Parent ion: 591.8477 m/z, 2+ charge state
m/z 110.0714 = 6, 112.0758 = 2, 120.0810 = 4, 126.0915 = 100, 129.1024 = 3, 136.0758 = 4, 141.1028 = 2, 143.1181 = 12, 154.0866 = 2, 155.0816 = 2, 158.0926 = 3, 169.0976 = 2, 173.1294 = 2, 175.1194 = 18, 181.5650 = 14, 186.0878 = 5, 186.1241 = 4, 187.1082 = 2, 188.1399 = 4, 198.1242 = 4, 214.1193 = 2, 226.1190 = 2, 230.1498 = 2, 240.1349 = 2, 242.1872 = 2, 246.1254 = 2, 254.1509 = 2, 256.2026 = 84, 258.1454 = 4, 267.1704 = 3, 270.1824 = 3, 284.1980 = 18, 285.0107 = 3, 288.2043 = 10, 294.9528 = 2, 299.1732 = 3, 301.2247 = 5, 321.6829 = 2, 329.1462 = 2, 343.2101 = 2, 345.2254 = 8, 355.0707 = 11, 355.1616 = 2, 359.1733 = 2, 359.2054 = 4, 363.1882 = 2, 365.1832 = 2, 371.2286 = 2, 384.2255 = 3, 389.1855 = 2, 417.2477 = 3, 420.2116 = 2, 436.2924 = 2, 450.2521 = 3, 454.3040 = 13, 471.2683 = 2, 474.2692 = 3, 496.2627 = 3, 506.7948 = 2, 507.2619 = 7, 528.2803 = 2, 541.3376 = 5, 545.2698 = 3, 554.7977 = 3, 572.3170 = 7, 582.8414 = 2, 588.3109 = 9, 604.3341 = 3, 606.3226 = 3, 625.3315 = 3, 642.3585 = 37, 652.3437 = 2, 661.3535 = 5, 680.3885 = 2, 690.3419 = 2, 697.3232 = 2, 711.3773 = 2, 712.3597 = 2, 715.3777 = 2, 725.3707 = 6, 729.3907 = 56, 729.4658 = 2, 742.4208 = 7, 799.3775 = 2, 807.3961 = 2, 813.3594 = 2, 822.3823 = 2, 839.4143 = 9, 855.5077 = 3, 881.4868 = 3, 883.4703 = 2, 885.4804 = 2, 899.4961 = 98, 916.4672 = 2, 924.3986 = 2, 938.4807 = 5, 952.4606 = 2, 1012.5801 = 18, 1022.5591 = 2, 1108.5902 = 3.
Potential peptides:
1. K(ac)IK(ac)SPQELR, 90%
Formula: C52H91N15O16
Bonds covered: 7 of 8
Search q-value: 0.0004
From protein: Intermediate cleaving peptidase 55 (ICP55, P40051)
Organism: Saccharomyces cerevisiae
Peak annotations: 126.0915 imm. K(ac)-NH3; 899.4961 y7; 256.2026 a2; 729.3907 y6; 642.3585 y5; 1012.5801 y8; 284.1980 b2; 175.1194 y1; 454.3040 b3; 143.1181 a1; 288.2043 y2; 541.3376 b4; 198.1242 int PQ-CO; 258.1454 int K(ac)S; 625.3315 y5-NH3; 450.2521 y7^2; 158.0926 y1-NH3; 417.2477 y3; 267.1704 b2-NH3; 881.4868 y7-H2O; 582.8414 p-H2O^2; 712.3597 y6-NH3; 528.2803 y4-NH3; 355.1616 int PQE; 506.7948 y8^2; 321.6829 y5^2; 371.2286 int IK(ac)S; 226.1190 int PQ; 436.2924 b3-H2O; 240.1349 int K(ac)S-H2O; 230.1498 int K(ac)S-CO; 711.3773 y6-H2O

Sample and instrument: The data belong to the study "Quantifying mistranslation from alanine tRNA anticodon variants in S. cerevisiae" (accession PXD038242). The sample under study is from Saccharomyces cerevisiae. For digestion, trypsin was used. The spectra come from Orbitrap Eclipse, and fragmentation was by HCD.